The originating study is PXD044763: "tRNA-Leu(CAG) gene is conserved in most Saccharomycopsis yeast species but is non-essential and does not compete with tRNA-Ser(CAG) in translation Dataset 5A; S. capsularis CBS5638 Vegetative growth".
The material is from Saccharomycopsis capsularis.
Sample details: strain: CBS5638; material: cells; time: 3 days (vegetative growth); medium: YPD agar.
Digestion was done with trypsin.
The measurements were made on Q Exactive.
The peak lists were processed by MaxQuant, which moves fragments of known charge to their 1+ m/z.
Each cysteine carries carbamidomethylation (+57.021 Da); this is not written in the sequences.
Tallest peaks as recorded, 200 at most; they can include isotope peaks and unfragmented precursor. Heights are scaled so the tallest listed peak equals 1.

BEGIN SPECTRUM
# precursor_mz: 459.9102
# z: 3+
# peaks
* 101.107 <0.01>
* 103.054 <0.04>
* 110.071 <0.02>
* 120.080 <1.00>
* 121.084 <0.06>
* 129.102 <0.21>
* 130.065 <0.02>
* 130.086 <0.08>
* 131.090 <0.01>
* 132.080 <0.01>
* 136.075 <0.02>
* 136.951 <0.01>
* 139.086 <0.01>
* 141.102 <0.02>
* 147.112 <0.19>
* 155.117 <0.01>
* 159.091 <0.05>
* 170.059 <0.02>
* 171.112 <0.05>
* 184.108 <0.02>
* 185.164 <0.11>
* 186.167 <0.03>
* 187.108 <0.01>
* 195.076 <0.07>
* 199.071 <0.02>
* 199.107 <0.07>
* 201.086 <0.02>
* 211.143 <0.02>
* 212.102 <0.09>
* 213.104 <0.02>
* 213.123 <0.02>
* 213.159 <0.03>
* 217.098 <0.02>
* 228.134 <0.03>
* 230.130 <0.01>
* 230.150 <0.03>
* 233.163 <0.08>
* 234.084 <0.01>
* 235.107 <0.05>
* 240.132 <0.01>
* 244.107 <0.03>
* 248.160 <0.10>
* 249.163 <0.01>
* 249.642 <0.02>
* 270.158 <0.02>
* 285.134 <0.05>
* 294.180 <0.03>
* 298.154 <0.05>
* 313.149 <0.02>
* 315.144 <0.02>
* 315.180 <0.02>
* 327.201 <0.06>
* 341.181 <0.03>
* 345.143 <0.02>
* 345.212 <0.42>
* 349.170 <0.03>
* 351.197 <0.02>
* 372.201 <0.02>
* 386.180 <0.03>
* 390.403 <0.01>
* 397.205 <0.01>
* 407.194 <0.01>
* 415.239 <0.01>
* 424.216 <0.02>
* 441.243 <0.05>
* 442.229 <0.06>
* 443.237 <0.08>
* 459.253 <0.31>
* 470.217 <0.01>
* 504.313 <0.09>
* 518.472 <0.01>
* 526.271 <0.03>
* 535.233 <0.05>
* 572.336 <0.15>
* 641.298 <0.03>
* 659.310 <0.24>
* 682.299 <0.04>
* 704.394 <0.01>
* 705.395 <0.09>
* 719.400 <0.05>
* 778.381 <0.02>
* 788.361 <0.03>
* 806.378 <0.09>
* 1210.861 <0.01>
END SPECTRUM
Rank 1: KWGATDFINPTK
Probability correct: 99%
Next best: -
Formula: C64H96N16O18
Matched intensity: 69%
Backbone bonds with an ion: 9 of 11
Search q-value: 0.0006
Protein: S-(hydroxymethyl)glutathione dehydrogenase (DASC09_012370, A0AAV5QGK2)
Protein positions: 243-254
Measured neutral mass: 1376.709 Da
Order not fixed by the main ion series: K1-W2, T5-D6
Assigned peaks: a1 at 101.107 | imm(F) at 120.080 | imm(F) isotope at 121.084 | y1-H2O at 129.102 | y1-NH3 at 130.086 | y1-NH3 isotope at 131.090 | y1 at 147.112 | imm(W) at 159.091 | int(PT-CO) at 171.112 | int(NP-CO) at 184.108 | int(PT) at 199.107 | int(NP) at 212.102 | int(NP) isotope at 213.104 | int(IN) at 228.134 | y4++ at 230.130 | y2-H2O at 230.150 | int(WG) at 244.107 | y2 at 248.160 | y2 isotope at 249.163 | b2-NH3 at 298.154 | int(NPT) at 313.149 | int(WGA) at 315.144 | b2 at 315.180 | y3-H2O at 327.201 | y3 at 345.212 | y6-H2O++ at 351.197 | b3 at 372.201 | y4-H2O at 441.243 | y4-NH3 at 442.229 | b4 at 443.237 | b5-H2O at 526.271 | y5 at 572.336 | b6-H2O at 641.298 | b6 at 659.310 | y6 at 719.400 | a7 at 778.381 | b7-H2O at 788.361 | b7 at 806.378